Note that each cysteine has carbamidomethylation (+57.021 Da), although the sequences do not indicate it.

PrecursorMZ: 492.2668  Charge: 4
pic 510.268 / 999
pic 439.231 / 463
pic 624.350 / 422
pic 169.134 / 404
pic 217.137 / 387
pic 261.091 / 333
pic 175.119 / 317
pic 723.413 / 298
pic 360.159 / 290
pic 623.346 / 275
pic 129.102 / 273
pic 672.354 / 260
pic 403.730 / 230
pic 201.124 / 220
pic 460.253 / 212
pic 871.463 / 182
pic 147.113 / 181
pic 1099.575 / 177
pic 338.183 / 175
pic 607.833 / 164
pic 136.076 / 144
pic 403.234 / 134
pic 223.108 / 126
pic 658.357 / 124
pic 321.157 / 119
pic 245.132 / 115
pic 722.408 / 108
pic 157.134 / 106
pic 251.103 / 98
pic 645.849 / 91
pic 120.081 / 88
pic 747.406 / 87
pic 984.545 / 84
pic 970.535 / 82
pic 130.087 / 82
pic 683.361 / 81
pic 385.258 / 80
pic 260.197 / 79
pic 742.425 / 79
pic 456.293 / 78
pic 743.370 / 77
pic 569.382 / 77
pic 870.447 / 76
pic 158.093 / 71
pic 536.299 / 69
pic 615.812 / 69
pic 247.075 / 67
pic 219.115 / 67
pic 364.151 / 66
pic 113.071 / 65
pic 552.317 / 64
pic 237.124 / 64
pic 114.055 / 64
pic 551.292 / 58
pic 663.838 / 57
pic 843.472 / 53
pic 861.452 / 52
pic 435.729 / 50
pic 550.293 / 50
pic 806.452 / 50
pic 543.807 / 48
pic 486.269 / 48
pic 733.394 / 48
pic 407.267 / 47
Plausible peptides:
1) LMDIKSRLEQEIATYR [confident]
PTMs: none | Error: +1.4 ppm | Matched intensity: 44% | Bond coverage: 11 of 15 | Source protein: Keratin, type I cytoskeletal 19 (KRT19, P08727) | Residues: 366-381 | Order not fixed by the main ion series: L1-M2, S6-E9
Peak labels:
pic 510.268 / 999 y4
pic 439.231 / 463 y3
pic 624.350 / 422 ?
pic 169.134 / 404 ?
pic 217.137 / 387 a2
pic 261.091 / 333 ?
pic 175.119 / 317 y1
pic 723.413 / 298 ?
pic 360.159 / 290 b3
pic 623.346 / 275 y5
pic 129.102 / 273 ?
pic 672.354 / 260 b11 2+
pic 403.730 / 230 ?
pic 201.124 / 220 ?
pic 460.253 / 212 ?
pic 871.463 / 182 ?
pic 147.113 / 181 ?
pic 1099.575 / 177 ?
pic 338.183 / 175 y2
pic 607.833 / 164 b10 2+
pic 136.076 / 144 imm Y
pic 403.234 / 134 ?
pic 223.108 / 126 ?
pic 658.357 / 124 ?
pic 321.157 / 119 y2-NH3
pic 245.132 / 115 b2
pic 722.408 / 108 ?
pic 157.134 / 106 ?
pic 251.103 / 98 ?
pic 645.849 / 91 ?
pic 120.081 / 88 ?
pic 747.406 / 87 y12 2+
pic 984.545 / 84 ?
pic 970.535 / 82 ?
pic 130.087 / 82 ?
pic 683.361 / 81 y11 2+
pic 385.258 / 80 ?
pic 260.197 / 79 ?
pic 742.425 / 79 ?
pic 456.293 / 78 ?
pic 743.370 / 77 ?
pic 569.382 / 77 ?
pic 870.447 / 76 ?
pic 158.093 / 71 y1-NH3
pic 536.299 / 69 y13 3+
pic 615.812 / 69 ?
pic 247.075 / 67 internal-MD
pic 219.115 / 67 ?
pic 364.151 / 66 ?
pic 113.071 / 65 ?
pic 552.317 / 64 ?
pic 237.124 / 64 ?
pic 114.055 / 64 ?
pic 551.292 / 58 ?
pic 663.838 / 57 b11-NH3 2+
pic 843.472 / 53 ?
pic 861.452 / 52 ?
pic 435.729 / 50 ?
pic 550.293 / 50 ?
pic 806.452 / 50 ?
pic 543.807 / 48 b9 2+
pic 486.269 / 48 b12 3+
pic 733.394 / 48 ?
pic 407.267 / 47 ?

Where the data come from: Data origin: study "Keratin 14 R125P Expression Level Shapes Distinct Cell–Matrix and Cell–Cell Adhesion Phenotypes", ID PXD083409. The sample comes from Homo sapiens. Conditions of this sample: material: integrin adhesion complexes from keratinocytes; time: 72 h culture; extract: DTBP-crosslinked integrin adhesion complex isolation, in-gel trypsin digestion. Peptides were generated by digestion with trypsin. Source instrument: Q Exactive HF.